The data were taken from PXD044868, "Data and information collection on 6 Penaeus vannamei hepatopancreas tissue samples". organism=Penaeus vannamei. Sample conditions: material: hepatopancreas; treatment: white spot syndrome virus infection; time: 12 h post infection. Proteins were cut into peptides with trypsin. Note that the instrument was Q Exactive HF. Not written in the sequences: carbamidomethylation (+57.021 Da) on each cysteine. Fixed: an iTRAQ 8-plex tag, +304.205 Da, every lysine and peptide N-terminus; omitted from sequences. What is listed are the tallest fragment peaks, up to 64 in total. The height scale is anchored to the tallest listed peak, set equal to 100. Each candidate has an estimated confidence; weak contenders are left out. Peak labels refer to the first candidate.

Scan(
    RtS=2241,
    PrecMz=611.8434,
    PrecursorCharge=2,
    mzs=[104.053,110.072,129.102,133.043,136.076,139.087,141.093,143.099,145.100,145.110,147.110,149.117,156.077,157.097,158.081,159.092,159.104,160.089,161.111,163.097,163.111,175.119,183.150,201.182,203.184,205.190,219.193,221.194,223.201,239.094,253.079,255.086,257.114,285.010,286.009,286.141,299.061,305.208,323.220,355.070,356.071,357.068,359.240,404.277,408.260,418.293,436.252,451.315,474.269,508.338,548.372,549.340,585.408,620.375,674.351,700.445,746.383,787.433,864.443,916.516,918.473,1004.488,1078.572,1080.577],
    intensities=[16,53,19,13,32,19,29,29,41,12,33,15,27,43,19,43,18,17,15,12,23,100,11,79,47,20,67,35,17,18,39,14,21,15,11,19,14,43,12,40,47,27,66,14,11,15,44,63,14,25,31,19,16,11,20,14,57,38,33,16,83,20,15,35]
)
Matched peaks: 175.119 = y1, 359.240 = y3, 474.269 = y4, 674.351 = y6, 787.433 = y7, 436.252 = b1, 549.340 = b2, 620.375 = b3, 864.443 = b5, 408.260 = a1, 104.053 = immonium M
Proposed sequence: MLAEDIAR
Match confidence: 0.99
Other candidates: none
Error: +2.3 ppm
Cleavages seen: 6 of 7
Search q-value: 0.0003
Source protein: EH domain-containing protein 1 (C7M84_003308, A0A3R7N5R2)
Position in protein: 360-367
Order not fixed by the main ion series: I6-A7